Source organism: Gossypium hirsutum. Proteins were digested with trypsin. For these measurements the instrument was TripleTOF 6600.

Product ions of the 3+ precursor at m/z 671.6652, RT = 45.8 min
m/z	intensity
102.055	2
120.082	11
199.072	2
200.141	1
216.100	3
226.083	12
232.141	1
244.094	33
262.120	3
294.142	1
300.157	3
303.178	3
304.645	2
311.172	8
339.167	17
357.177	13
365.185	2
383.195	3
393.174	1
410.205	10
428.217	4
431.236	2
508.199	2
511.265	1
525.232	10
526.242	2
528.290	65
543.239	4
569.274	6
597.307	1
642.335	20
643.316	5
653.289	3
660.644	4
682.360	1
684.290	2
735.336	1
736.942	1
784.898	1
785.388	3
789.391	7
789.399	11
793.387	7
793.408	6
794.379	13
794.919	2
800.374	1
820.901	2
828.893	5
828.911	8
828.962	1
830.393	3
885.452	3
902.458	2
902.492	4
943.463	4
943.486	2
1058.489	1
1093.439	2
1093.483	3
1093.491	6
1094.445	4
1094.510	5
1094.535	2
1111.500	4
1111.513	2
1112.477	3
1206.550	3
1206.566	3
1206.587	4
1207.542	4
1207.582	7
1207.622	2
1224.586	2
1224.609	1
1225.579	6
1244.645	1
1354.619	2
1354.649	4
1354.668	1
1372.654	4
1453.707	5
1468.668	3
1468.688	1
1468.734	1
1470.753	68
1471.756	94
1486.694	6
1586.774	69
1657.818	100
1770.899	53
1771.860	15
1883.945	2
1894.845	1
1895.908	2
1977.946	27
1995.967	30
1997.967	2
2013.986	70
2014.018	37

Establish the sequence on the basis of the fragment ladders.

A precursor at m/z 671.6652 with charge 3+ means a neutral mass of 2011.974 Da.

Starting from water plus a proton (19.018), the y series reads from the C-terminus:
y2 232.141: +213.123 = possibly G + R, or N + V
y3 303.178: +71.037 = A
y4 431.236: +128.058 = Q
y5 528.290: +97.054 = P
y6 642.335: +114.045 = N
y7 789.399: +147.064 = F
y8 902.492: +113.093 = L/I
y? 1244.645: +342.153 = an unread stretch
y? 1470.753: +226.108 = possibly E + P
y? 1883.945: +413.192 = an unread stretch
From the last y ion up to MH+: 129.04 = E

The b ions, taken from the N-terminus, build up from a proton (1.007):
b2 244.094: +243.087 = possibly D + Q, or E + N, or G + W
b3 357.177: +113.083 = L/I
b4 428.217: +71.040 = A
b5 543.239: +115.022 = D
b? 1111.500: +568.261 = an unread stretch
b? 1224.586: +113.086 = L/I

The complement of y 1883.945 lies 114.05 from b 244.094: N

The steps fix ENLAD[226.108][342.153]LFNPQA[213.123], where a mass stands for residues that they leave open. Each L may be isoleucine.

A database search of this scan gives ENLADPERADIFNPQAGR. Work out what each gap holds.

- PE: calculated 226.095, observed 226.108
- RAD: calculated 342.165, observed 342.153
- GR: calculated 213.123, observed 213.123
Whole peptide: calculated 2011.971 Da, measured 2011.974.

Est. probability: 99%
Peak assignments: a1 102.06, F immonium 120.08, a2 216.10, b2-H2O 226.08, y2 232.14, b2 244.09, LAD internal 300.16, y3 303.18, b3-H2O 339.17, b3 357.18, b4-H2O 410.21, b4 428.22, y4 431.24, y5-NH3 511.27, b5-H2O 525.23, y5 528.29, b5 543.24, y6 642.34, y7 789.40, y14++ 793.39, y15++ 828.91, y16++ 885.45, y8 902.49, b10-H2O 1093.49, b10 1111.50, b11-H2O 1206.57, b11-NH3 1207.54, b11 1224.59, y11 1244.65, b12-NH3 1354.62, y13-NH3 1453.71, b13-NH3 1468.67, y13 1470.75, y13 isotope 1471.76, y17 1883.95